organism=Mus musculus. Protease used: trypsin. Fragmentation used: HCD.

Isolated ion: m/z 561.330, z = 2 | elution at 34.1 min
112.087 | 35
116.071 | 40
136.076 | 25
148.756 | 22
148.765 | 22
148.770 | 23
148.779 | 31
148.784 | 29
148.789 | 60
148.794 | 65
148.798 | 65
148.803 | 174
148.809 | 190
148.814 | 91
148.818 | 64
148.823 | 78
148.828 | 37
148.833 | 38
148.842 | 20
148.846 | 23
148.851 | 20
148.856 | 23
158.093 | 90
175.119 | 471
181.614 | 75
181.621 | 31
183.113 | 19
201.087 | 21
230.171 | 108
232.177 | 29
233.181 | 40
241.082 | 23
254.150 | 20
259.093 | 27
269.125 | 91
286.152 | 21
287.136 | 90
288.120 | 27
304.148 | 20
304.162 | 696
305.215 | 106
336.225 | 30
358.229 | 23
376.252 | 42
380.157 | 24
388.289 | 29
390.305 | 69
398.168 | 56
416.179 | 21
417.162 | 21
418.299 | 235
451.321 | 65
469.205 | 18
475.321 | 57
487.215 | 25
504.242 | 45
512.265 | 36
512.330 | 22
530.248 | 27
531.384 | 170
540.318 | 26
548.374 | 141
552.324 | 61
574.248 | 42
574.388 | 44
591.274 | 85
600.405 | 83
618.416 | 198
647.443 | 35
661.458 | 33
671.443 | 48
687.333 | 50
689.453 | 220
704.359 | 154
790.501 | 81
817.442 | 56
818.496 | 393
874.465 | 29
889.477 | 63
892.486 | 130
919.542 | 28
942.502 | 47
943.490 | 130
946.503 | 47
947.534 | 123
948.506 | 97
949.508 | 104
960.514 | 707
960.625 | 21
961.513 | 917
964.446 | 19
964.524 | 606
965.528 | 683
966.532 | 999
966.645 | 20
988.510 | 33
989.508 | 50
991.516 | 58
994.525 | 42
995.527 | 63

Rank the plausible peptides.
[TMTpro]-LLSAEER (near certain, 99%)

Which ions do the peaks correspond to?
175.119 y1, 304.162 y2, 504.242 y4, 591.274 y5, 704.359 y6, 418.299 b1, 531.384 b2, 618.416 b3, 689.453 b4, 818.496 b5, 947.534 b6, 158.093 y1-NH3, 286.152 y2-H2O, 287.136 y2-NH3, 416.179 y3-NH3, 487.215 y4-NH3, 574.248 y5-NH3, 687.333 y6-NH3, 600.405 b3-H2O, 671.443 b4-H2O, 390.305 a1, 661.458 a4, 790.501 a5, 919.542 a6, 552.324 p-H2O 2+, 288.120 internal SAE, 417.162 internal SAEE, 112.087 imm. R-NH3, 305.215 cleaved tag

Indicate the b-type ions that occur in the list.
b1, b2, b3, b4, b5 and b6.